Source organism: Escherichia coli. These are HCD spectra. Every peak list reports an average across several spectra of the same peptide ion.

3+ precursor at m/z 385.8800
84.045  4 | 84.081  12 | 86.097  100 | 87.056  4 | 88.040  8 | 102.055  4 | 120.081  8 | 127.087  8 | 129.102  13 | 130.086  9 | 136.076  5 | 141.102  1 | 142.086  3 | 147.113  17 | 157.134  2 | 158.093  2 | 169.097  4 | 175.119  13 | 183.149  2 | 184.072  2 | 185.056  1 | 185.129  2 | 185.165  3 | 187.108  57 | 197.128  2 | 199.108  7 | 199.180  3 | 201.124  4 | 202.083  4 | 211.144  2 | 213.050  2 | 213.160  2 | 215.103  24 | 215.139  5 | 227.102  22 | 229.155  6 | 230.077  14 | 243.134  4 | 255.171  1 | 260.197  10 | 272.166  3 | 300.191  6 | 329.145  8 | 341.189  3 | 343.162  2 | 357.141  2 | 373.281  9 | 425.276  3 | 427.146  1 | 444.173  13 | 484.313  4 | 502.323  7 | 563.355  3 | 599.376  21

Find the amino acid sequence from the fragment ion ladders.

The precursor appears at m/z 385.8800 with charge 3+; its neutral mass is 1154.618 Da.

y ions: C-terminus first, starting mass water plus a proton (19.018):
y1 147.113: +128.095 = K
y2 260.197: +113.084 = L/I
y3 373.281: +113.084 = L/I
y4 502.323: +129.042 = E
y5 599.376: +97.053 = P
Mass difference, last y ion to MH+: 556.25 = a stretch that the mass alone does not identify

b ladder from the N-terminus, baseline proton = 1.007:
b2 215.103: +214.096 = a gap, perhaps D + V
b3 329.145: +114.042 = N
b4 444.173: +115.028 = D

The complement of y 599.376 lies 113.08 from b 444.173: L/I

What the steps support is <214.096>NDLPELLK; they leave the rest open. Leu and Ile weigh the same, so both are written L.

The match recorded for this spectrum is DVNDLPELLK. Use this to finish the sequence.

DV accounts for the 214.096 gap (calc. 214.095).
Calculated mass 1154.618 Da; observed 1154.618 Da.

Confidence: 99%
Assigned peaks:
  86.097 Imm-L/I
  187.108 a2
  215.103 b2
  227.102 int PE
  599.376 y5
  147.113 y1
  230.077 int ND
  444.173 b4
  129.102 y1-H2O
  84.081 Imm-K-NH3
  260.197 y2
  130.086 y1-NH3
  373.281 y3
  88.040 a1
  329.145 b3
  502.323 y4
  199.108 int PE-CO
  300.191 y5++
  215.139 int EL-CO
  484.313 y4-H2O
  87.056 Imm-N
  243.134 int EL
  102.055 Imm-E
  84.045 Imm-E-H2O
  202.083 int ND-CO
  343.162 int NDL
  183.149 int LP-CO
  211.144 int LP
  427.146 b4-NH3